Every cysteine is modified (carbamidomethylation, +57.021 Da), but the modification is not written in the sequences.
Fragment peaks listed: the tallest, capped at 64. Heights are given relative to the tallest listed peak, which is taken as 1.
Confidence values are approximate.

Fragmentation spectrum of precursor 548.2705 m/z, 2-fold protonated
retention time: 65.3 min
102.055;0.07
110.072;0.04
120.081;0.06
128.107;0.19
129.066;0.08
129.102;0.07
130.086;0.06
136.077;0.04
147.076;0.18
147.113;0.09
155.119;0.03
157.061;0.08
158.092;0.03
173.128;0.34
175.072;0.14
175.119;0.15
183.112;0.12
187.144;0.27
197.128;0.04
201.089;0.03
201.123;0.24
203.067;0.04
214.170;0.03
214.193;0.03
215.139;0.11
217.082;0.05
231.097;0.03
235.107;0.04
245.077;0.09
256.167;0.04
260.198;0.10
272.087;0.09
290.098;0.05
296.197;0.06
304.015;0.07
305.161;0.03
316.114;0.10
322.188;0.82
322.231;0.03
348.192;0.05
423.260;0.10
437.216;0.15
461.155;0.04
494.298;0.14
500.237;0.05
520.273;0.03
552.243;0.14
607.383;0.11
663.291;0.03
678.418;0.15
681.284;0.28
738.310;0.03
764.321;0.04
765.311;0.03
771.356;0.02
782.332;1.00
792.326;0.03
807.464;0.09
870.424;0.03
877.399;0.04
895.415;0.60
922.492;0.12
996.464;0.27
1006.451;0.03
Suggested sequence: VTITEDDFR
Match probability: 99%
Alternative assignments: none found
Mods: none
Formula: C47H74N12O18
Matched intensity: 66%
Bond coverage: 8 of 8
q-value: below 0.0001
Protein: Fumarate reductase flavoprotein subunit (frdA, A0AAI8MPC7)
Species: Helicobacter cinaedi
Neutral mass: 1094.526 Da
Residues the ladder does not order: none
Peak assignments: 102.055 (immonium E), 120.081 (immonium F), 158.092 (y_1-NH3), 173.128 (a_2), 175.119 (y_1), 183.112 (b_2-H2O), 187.144 (int TI-CO), 197.128 (int TI-H2O), 201.123 (b_2), 215.139 (int TI), 217.082 (int ED-CO), 231.097 (int TE), 245.077 (int ED), 296.197 (b_3-H2O), 305.161 (y_2-NH3), 322.188 (y_2), 437.216 (y_3), 461.155 (int TEDD), 552.243 (y_4), 681.284 (y_5), 764.321 (y_6-H2O), 765.311 (y_6-NH3), 782.332 (y_6), 877.399 (y_7-H2O), 895.415 (y_7), 996.464 (y_8)

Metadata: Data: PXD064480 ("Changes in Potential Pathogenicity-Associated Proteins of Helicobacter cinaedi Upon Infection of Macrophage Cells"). This sample is of Helicobacter cinaedi CCUG 18818 = ATCC BAA-847 origin. Proteome of Helicobacter cinaedi strain BAA-847 was profiled under standard culture conditions and after 24 h infection of M1-type macrophages derived from donor blood, to find proteins linked to pathogenicity and foam cell formation. Conditions of this sample: strain: ATCC BAA-847. The digesting enzyme was trypsin. MS instrument: Q Exactive HF.